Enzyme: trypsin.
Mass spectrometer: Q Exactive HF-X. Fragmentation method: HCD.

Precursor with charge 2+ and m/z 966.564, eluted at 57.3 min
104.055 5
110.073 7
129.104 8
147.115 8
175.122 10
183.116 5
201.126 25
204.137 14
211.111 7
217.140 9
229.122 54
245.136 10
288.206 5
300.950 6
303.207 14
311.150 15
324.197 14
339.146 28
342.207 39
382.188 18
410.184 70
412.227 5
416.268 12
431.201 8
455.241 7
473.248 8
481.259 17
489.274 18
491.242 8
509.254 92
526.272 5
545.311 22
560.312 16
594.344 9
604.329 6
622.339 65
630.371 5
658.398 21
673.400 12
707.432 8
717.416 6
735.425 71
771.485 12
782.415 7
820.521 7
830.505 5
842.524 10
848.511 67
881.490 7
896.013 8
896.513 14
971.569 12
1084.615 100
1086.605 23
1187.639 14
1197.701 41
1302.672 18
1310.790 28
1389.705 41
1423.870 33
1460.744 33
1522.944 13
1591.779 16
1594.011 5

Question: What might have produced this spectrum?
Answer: SGGHAVLLLPSNILAGEVGK, probability 99%

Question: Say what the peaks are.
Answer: {"y11": 1084.615, "b6": 509.254, "b8": 735.425, "b5": 410.184, "b9": 848.511, "b7": 622.339, "y12": 1197.701, "y14": 1423.870, "b4": 339.146, "y13": 1310.790, "a5": 382.188, "y5": 489.274, "a6": 481.259, "y6": 560.312, "a4": 311.150, "y3": 303.207, "y2": 204.137, "y15": 1522.944, "y7": 673.400, "a7": 594.344, "y1": 147.115, "b6-18": 491.242, "a8": 707.432, "y1-18": 129.104, "immonium H": 110.073, "a9": 820.521, "b8-18": 717.416, "b7-18": 604.329, "b9-18": 830.505, "int. LPSN": 412.227, "b13^2+": 630.371}
Probable second peptide in the scan: EVIMASDTDEALLEQLR (2+), giving y1 175.122, b2 229.122, y2 288.206, b3 342.207, y3 416.268, b4 473.248, y4 545.311, y5 658.398, y6 771.485, y7 842.524, y8 971.569, y10 1187.639, y11 1302.672, y12 1389.705, y13 1460.744, y14 1591.779